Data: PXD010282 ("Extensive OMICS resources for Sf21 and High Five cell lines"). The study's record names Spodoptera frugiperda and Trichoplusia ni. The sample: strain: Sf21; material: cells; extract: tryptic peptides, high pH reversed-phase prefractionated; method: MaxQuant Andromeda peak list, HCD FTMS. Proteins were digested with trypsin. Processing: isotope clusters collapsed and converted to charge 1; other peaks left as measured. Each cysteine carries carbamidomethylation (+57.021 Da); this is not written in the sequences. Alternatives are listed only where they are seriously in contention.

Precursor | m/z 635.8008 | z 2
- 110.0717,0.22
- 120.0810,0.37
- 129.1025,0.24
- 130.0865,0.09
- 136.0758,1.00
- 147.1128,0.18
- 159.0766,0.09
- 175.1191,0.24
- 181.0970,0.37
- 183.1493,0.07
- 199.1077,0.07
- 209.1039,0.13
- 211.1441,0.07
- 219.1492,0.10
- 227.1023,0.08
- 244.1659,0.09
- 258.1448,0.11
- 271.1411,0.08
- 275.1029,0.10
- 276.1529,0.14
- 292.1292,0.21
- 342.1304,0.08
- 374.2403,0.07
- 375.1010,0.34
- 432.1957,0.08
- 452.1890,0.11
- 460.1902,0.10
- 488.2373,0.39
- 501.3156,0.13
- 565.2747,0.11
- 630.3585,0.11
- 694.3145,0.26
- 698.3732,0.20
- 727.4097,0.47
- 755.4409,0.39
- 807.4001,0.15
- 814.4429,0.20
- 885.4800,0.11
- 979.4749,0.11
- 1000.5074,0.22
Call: YQIDDFDNIK
Probability: 0.90
Runners-up: none in contention
Elemental formula: C57H83N13O20 | Explained intensity: 31% | Bond coverage: 3 of 9 | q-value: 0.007 | Observed mass: 1269.587 Da
Fragment matches: 147.11 y1; 374.24 y3; 979.47 y8; 292.13 b2; 129.10 y1-H2O; 130.09 y1-NH3; 275.10 b2-NH3; 120.08 immonium F; 136.08 immonium Y